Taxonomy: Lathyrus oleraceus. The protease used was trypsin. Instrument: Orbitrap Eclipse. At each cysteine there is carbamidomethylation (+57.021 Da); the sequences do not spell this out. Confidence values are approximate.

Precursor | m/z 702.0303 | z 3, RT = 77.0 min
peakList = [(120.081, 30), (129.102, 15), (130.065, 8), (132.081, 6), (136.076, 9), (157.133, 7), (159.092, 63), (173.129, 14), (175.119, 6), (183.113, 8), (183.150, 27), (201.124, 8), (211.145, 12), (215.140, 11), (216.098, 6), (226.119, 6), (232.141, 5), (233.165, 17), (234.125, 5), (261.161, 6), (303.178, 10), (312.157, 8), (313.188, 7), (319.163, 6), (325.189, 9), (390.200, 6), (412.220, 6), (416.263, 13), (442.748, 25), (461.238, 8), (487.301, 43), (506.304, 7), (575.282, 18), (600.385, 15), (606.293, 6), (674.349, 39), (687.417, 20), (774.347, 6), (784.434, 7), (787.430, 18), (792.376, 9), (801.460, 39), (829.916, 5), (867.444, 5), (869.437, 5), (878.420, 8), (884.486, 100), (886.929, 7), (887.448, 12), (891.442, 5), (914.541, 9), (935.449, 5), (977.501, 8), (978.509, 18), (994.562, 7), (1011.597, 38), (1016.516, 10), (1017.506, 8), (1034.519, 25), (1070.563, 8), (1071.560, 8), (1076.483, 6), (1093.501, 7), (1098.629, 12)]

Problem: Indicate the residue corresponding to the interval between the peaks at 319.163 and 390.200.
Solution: The spacing of 71.037 matches alanine (A), whose residue mass is 71.037.

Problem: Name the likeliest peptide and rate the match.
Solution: VTEVNKDTFWPIVNAAGDK
Confidence in the match: 0.99

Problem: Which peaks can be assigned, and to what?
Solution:
y3 +GDK 319.163
y4 +A 390.200
y5 +A 461.238
y6 +N 575.282
y7 +V 674.349
y8 +I 787.430
y9 +P 884.486
y9²⁺ 442.748
y10 +W 1070.563
b2 +VT 201.124
b8 887.448
b9 +F 1034.519
y1-H2O 129.102
y15-NH3²⁺ 829.916
b2-H2O 183.113
b3-H2O 312.157
b8-H2O 869.437
b9-H2O 1016.516
a2 173.129
internal-PI-CO 183.150
internal-PI 211.145
imm. F 120.081
imm. W 159.092
y10+i 1071.560
Probably mixed in: FLNNSSQSQSPLNSIAIAGR/3 at m/z 702.03, with y1 175.119, y2 232.141, b2 261.161, y3 303.178, y4 416.263, y5 487.301, y6 600.385, y7 687.417, y8 801.460, y9 914.541, y10 1011.597, b10 1093.501, y11 1098.629